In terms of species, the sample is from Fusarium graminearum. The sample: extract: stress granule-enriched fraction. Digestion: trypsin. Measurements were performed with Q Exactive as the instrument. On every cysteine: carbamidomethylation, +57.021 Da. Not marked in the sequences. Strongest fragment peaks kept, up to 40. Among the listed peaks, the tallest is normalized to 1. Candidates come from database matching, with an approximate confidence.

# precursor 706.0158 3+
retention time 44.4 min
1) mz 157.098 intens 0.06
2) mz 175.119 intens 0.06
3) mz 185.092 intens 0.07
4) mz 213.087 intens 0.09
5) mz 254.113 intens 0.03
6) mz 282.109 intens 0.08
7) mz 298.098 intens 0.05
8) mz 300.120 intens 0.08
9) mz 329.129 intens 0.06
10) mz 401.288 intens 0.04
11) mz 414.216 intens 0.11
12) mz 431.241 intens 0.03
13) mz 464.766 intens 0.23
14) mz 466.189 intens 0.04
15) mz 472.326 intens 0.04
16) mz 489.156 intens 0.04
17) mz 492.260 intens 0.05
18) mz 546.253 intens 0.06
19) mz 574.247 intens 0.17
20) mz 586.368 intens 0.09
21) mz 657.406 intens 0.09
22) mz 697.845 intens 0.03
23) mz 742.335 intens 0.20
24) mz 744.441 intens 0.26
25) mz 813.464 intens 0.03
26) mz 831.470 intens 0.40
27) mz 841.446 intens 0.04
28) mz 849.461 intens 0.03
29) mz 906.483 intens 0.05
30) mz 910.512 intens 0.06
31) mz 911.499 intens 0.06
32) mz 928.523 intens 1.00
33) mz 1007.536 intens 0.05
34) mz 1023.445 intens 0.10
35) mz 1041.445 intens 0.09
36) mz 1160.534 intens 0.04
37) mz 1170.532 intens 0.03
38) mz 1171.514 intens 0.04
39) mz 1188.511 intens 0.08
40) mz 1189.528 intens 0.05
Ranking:
1. IYHCPAPDSFPSSANALLR (confidence 99%)
Modified residues: only the fixed ones
Molecular formula: C94H142N26O28S
Error: +2.3 ppm
Matched intensity: 88%
Backbone bonds with an ion: 12 of 18
From protein: Tyrosinase copper-binding domain-containing protein (FUG_LOCUS187963, A0A2H3FCN1)
Protein's organism: Gibberella zeae
Precursor neutral mass: 2115.026 Da
Order taken from the database: I1-H3, P5-A6, P7-S9
Fragment annotation: 157.098 = internal-PS-CO, 175.119 = y1, 185.092 = internal-PS, 213.087 = internal-PD, 282.109 = internal-PDS-H2O, 298.098 = internal-HC, 300.120 = internal-PDS, 329.129 = internal-CPA, 401.288 = y3, 414.216 = b3, 464.766 = y9++, 466.189 = internal-HCPA, 472.326 = y4, 546.253 = a4, 574.247 = b4, 586.368 = y5, 657.406 = y6, 742.335 = b6, 744.441 = y7, 813.464 = y8-H2O, 831.470 = y8, 910.512 = y9-H2O, 911.499 = y9-NH3, 928.523 = y9, 1023.445 = b9-H2O, 1041.445 = b9, 1188.511 = b10
Likely co-fragmented peptide: QNYTGPFLPGYR (2+), giving 492.260 = y4, 849.461 = y7, 906.483 = y8, 1007.536 = y9